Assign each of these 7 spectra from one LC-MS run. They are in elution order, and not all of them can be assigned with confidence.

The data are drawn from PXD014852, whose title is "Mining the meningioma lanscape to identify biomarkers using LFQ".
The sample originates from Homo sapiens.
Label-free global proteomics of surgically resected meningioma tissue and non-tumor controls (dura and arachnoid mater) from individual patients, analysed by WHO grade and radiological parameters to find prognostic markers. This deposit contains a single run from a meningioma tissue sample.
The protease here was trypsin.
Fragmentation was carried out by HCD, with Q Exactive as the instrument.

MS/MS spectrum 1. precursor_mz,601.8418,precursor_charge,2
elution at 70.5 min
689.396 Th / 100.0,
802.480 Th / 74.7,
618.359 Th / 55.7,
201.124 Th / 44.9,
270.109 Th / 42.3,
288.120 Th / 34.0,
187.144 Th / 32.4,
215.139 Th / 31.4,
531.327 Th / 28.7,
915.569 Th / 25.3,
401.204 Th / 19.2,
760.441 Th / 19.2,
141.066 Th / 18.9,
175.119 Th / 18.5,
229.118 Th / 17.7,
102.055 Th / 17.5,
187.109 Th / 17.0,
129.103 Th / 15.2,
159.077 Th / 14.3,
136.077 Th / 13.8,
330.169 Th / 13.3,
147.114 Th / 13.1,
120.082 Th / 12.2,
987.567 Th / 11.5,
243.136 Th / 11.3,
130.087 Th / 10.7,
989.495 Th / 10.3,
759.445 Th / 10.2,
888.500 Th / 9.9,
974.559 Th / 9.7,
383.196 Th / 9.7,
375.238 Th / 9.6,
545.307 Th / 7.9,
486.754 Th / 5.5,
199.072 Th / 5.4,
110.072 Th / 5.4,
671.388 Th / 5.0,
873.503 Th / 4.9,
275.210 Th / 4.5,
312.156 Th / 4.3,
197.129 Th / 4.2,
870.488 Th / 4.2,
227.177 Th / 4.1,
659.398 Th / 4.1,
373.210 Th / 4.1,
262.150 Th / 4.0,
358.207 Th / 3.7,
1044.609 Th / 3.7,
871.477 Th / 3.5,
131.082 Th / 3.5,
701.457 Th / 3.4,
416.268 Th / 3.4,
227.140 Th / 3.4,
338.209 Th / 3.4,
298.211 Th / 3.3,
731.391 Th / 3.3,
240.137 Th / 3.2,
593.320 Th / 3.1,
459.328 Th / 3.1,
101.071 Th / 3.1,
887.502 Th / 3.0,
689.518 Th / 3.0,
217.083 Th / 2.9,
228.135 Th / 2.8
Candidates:
1. ASELLASGVLSR 99%
Error: +2.0 ppm
Peak annotations:
102.055  imm. E
131.082  a2
141.066  b2-H2O
159.077  b2
175.119  y1
199.072  internal-SE-H2O
201.124  internal-LS
215.139  internal-EL-CO
217.083  internal-SE
227.177  internal-LL
243.136  internal-EL
262.150  y2
270.109  b3-H2O
288.120  b3
312.156  internal-SEL-H2O
330.169  internal-SEL
358.207  y3-NH3
373.210  a4
375.238  y3
383.196  b4-H2O
401.204  b4
531.327  y5
618.359  y6
671.388  y7-H2O
689.396  y7
802.480  y8
915.569  y9
1044.609  y10

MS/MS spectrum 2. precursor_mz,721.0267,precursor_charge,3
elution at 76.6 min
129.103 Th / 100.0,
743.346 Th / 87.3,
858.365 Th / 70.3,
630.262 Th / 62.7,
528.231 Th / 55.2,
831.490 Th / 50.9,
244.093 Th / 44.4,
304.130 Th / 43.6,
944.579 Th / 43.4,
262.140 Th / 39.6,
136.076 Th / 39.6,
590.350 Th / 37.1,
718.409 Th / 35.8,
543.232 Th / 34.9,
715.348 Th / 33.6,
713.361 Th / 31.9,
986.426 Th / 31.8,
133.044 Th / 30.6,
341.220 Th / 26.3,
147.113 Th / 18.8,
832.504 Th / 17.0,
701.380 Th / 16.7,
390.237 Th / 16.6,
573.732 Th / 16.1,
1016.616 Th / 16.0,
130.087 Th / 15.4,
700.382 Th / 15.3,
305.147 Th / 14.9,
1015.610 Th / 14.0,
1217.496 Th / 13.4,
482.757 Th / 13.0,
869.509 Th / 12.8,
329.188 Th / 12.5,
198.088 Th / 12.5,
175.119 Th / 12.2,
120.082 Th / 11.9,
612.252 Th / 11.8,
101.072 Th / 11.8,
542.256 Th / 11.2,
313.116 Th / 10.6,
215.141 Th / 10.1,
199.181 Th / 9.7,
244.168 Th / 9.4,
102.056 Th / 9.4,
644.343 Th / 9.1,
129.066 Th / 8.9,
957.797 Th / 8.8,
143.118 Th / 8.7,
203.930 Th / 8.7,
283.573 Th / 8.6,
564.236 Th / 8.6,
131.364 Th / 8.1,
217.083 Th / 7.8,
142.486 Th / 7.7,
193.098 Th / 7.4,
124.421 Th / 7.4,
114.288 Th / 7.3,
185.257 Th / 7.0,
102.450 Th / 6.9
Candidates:
1. [Carbamyl]-GNRGDSIDQC[Carbamidomethyl]ALIQSIKDK 85%
2. something unlisted 15%
Error: -0.5 ppm
Peak annotations:
101.072  imm. Q
129.103  y1-H2O
130.087  y1-NH3
133.044  imm. C(cam)
147.113  y1
244.093  internal-DQ
262.140  y2
390.237  y3
543.232  b5
573.732  b10^2
590.350  y5
612.252  b6-H2O
630.262  b6
701.380  y6-NH3
715.348  prec-NH3^3
718.409  y6
743.346  b7
831.490  y7
858.365  b8
944.579  y8
986.426  b9
1015.610  y9
1016.616  y9 M+1
1217.496  b11

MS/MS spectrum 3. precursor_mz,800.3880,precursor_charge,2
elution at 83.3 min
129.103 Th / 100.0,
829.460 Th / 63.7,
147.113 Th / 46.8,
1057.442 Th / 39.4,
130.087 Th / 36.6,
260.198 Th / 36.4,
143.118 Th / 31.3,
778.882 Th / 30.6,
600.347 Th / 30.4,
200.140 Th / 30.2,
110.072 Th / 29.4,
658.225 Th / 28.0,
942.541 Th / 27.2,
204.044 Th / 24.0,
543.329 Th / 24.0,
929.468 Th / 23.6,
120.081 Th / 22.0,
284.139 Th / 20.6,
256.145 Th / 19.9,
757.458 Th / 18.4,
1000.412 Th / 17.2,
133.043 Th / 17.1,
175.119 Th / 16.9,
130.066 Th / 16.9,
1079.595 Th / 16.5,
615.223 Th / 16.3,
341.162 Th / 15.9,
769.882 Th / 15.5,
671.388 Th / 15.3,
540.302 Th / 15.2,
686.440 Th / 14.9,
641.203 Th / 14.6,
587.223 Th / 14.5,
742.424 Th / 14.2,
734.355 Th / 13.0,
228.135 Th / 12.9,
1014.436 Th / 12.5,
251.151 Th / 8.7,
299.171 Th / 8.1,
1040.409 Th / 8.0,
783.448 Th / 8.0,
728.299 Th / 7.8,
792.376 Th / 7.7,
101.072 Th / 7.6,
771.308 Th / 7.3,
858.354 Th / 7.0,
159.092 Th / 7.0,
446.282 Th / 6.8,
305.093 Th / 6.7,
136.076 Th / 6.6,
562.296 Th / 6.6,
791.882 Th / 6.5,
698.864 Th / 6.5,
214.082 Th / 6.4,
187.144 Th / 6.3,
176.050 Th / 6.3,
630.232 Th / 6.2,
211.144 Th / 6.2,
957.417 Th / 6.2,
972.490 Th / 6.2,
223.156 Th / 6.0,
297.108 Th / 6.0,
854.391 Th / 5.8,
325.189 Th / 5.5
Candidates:
1. [Carbamyl]-C[Carbamidomethyl]TTDHISAAGPWLK 90%
Error: +6.4 ppm
Peak annotations:
110.072  imm. H
129.103  y1-H2O
130.087  y1-NH3
133.043  imm. C(cam)
147.113  y1
159.092  imm. W
176.050  a1
204.044  b1
223.156  internal-HI-CO
251.151  internal-HI
256.145  internal-PW-CO
260.198  y2
284.139  internal-PW
305.093  b2
341.162  internal-GPW
446.282  y3
540.302  y10^2
543.329  y4
600.347  y5
630.232  a5
658.225  b5
671.388  y6
698.864  y13^2
742.424  y7
771.308  b6
791.882  prec-NH3^2
829.460  y8
858.354  b7
942.541  y9
1000.412  b9
1057.442  b10
1079.595  y10

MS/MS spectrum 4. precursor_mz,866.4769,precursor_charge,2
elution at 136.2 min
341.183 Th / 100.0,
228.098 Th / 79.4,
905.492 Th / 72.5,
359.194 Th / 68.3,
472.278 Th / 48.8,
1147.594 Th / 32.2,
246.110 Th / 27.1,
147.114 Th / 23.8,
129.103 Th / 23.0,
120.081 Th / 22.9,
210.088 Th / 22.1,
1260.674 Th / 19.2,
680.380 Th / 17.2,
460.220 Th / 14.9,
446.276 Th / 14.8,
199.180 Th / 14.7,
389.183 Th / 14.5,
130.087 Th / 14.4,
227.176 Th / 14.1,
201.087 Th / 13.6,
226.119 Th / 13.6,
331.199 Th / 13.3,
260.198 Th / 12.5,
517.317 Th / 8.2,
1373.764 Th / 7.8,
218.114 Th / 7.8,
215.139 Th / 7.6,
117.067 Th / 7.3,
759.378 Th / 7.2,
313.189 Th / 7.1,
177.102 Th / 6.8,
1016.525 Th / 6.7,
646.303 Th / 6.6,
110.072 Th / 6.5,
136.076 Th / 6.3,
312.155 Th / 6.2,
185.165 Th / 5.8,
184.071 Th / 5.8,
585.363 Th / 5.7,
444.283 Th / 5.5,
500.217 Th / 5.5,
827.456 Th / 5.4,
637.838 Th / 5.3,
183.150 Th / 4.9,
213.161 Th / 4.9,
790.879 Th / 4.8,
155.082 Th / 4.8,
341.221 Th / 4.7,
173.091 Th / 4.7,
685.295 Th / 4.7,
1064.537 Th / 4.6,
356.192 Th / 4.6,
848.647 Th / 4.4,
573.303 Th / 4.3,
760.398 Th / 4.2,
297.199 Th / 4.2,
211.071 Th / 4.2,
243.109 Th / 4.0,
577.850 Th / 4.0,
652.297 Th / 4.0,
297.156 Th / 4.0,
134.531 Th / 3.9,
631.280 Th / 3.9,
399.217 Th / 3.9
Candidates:
1. [Carbamidomethyl]-STLLINQPQYAWLK 75%
2. something unlisted 25%
Peak annotations:
117.067  a1
129.103  y1-H2O
130.087  y1-NH3
136.076  imm. Y
147.114  y1
199.180  internal-LL-CO
215.139  internal-TL
218.114  a2
226.119  internal-QP
227.176  internal-LL
228.098  b2-H2O
243.109  internal-NQ
246.110  b2
260.198  y2
331.199  a3
341.183  b3-H2O
341.221  internal-LIN
356.192  internal-INQ
359.194  b3
389.183  internal-PQY
444.283  a4
446.276  y3
460.220  internal-PQYA
472.278  b4
517.317  y4
585.363  b5
646.303  internal-PQYAW
680.380  y5
905.492  y7
1016.525  y8-NH3
1147.594  y9
1260.674  y10
1373.764  y11

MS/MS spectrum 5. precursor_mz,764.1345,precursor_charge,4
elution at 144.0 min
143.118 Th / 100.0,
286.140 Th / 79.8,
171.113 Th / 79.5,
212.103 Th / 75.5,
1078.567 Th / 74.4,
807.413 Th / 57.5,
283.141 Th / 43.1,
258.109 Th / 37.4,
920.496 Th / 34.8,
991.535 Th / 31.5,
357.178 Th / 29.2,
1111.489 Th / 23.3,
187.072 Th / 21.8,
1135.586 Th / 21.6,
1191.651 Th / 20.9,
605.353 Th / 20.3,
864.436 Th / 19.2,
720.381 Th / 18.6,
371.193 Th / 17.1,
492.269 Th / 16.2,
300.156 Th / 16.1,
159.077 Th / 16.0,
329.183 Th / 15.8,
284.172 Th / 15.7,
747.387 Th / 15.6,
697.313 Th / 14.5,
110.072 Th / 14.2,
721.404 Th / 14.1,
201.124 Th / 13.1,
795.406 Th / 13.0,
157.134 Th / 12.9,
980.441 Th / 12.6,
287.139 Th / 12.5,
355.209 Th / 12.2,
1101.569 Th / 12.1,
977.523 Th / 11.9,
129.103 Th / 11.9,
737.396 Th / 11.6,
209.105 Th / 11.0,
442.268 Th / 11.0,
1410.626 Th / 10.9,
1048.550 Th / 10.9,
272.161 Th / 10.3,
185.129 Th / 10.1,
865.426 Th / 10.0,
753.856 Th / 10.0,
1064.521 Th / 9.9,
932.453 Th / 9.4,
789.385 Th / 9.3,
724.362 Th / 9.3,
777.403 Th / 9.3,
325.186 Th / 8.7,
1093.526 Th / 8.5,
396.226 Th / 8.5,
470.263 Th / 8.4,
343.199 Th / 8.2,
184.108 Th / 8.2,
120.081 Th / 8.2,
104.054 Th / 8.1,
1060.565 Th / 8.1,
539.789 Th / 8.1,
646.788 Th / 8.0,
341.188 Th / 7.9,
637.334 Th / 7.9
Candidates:
1. VADALTNAVAH[Carbamidomethyl]VDDMPNALSALSDLHAHK 50%
2. VADALTNAVAHVDDM[Carbamidomethyl]PNALSALSDLHAHK 5%
3. VADALTNAVAHVD[Carbamidomethyl]DMPNALSALSDLHAHK 5%
4. VADALTNAVAHVDD[Carbamidomethyl]MPNALSALSDLHAHK 5%
5. something unlisted 35%
Peak annotations under the best match:
104.054  imm. M
110.072  imm. H
129.103  y1-H2O
143.118  a2
157.134  internal-AL-CO
159.077  internal-SA
171.113  b2
184.108  internal-PN-CO
185.129  internal-AL
187.072  internal-AD
201.124  internal-LS
209.105  internal-HA
212.103  internal-PN
258.109  internal-ADA
272.161  internal-ALS
283.141  internal-PNA
284.172  y2
286.140  b3
300.156  internal-DAL
329.183  a4
343.199  internal-ALSA
355.209  y3
357.178  b4
371.193  internal-ADAL
396.226  internal-PNAL
442.268  a5
470.263  b5
492.269  y4
539.789  y10^2
605.353  y5
720.381  y6
737.396  y14^2
807.413  y7
920.496  y8
991.535  y9
1060.565  y10-H2O
1064.521  y19^2
1078.567  y10
1191.651  y11

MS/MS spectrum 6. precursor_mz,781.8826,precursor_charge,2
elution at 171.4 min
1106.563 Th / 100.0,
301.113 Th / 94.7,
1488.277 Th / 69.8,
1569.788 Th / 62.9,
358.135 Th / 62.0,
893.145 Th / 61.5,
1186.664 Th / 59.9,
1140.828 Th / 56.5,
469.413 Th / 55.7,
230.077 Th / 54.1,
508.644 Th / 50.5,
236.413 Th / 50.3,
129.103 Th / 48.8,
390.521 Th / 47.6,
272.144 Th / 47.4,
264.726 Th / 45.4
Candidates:
1. [Carbamyl]-GEAGVPAEFSIWTR 40%
2. something unlisted 60%
Peak annotations:
230.077  b2
301.113  b3
358.135  b4
1106.563  y9

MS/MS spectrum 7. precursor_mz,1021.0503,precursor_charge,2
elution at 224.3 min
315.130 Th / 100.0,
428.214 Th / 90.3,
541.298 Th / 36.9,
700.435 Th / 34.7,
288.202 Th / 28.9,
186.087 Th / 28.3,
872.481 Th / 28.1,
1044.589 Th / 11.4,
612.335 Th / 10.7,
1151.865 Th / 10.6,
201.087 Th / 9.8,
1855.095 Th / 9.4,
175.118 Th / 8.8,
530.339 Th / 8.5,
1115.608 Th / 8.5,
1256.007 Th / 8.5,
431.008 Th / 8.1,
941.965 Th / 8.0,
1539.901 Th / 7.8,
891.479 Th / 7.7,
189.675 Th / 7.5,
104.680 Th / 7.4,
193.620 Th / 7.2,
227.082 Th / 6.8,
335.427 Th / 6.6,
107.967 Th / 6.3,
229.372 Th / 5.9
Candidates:
1. [Carbamyl]-AAELIANSLATAGDGLIELR 90%
Error: +0.4 ppm
Peak annotations:
175.118  y1
186.087  b2
201.087  internal-AE
288.202  y2
315.130  b3
428.214  b4
541.298  b5
612.335  b6
700.435  y6
872.481  y8
1115.608  y11